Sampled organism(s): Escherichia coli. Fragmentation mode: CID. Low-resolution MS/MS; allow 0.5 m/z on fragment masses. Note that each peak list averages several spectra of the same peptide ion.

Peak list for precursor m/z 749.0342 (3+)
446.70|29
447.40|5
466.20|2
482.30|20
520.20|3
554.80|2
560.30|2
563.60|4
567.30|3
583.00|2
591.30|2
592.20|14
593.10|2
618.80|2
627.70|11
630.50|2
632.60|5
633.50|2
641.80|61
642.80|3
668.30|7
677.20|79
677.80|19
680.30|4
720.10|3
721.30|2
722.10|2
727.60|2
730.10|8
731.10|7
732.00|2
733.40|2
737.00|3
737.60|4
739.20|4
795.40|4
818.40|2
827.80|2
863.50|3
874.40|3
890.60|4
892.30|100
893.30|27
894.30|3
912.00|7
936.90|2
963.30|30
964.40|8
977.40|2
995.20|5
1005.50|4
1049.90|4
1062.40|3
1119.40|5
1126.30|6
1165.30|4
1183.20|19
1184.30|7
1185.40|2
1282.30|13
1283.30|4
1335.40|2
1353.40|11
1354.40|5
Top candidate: TGTLFAM(+15.99)EQMGVAPDLTTFAK
Match confidence: firm, 98%
Other possibilities: none
Modifications: oxidation on M7; Chemical formula: C99H157N23O32S2; Theoretical neutral mass: 2244.0806 Da; Taxon: Escherichia coli; Residues whose order the peaks leave open: T1-L4, M7-Q9, P14-D15, L16-T17, T18-A20
Ion assignments: 446.70: y8^2, 466.20: y4, 482.30: y9^2, 520.20: b5, 560.30: y11^2, 563.60: b10^2, 592.20: b11^2, 632.60: b12-H2O^2, 641.80: b12^2, 677.20: b13^2, 680.30: y6, 720.10: b7-H2O, 827.80: y15^2, 892.30: y8, 893.30: y8 M+1, 936.90: y17^2, 963.30: y9, 964.40: y9 M+1, 995.20: b9, 1049.90: b20^2, 1062.40: y10, 1119.40: y11, 1126.30: b10, 1165.30: b11-H2O, 1183.20: b11, 1184.30: b11 M+1, 1282.30: b12, 1283.30: b12 M+1, 1353.40: b13, 1354.40: b13 M+1